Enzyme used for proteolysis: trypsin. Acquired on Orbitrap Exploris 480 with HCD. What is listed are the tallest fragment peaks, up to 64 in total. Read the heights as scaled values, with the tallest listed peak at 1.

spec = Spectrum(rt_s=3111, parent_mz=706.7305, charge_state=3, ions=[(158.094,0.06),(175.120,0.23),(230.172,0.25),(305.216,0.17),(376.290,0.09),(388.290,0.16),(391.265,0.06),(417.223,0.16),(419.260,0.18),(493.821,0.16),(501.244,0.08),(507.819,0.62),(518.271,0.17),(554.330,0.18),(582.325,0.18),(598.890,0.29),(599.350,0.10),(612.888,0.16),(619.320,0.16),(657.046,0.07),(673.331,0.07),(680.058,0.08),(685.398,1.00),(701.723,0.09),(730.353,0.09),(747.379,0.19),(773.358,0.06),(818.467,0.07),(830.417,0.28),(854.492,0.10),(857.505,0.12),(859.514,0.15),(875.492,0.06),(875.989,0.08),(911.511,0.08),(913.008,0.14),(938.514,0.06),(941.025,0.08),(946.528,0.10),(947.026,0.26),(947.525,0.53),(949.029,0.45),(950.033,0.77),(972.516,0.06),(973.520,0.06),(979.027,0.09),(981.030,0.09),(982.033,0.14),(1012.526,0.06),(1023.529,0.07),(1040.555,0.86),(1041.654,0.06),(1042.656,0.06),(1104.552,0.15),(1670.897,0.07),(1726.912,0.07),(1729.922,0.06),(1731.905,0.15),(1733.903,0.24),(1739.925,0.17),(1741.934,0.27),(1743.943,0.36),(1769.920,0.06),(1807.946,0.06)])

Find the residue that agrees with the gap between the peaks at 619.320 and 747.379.
The match is glutamine (Q): gap 128.059, residue mass 128.059.

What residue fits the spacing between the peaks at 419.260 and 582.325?
The gap comes to 163.065. The residue that fits is tyrosine (Y), residue mass 163.063.

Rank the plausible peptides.
* (tmtpro)-NYK(tmtpro)PIM(ox)QTTGNAR (99%)

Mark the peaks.
y1-NH3 = 158.094, y1 = 175.120, intact tag = 305.216, a1 = 391.265, y4 = 417.223, b1 = 419.260, y5-NH3 = 501.244, b3^2 = 507.819, y5 = 518.271, a2 = 554.330, b2 = 582.325, b5^2 = 612.888, y6 = 619.320, precursor-CH4SO^3 = 685.398, y7-NH3 = 730.353, y7 = 747.379, y8-CH4SO = 830.417, y10-CH4SO = 1040.555, y10 = 1104.552

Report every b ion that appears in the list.
b1, b2, b3 and b5.

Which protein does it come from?
Neutral cholesterol ester hydrolase 1 (Nceh1, Q8BLF1), residues 299 to 311.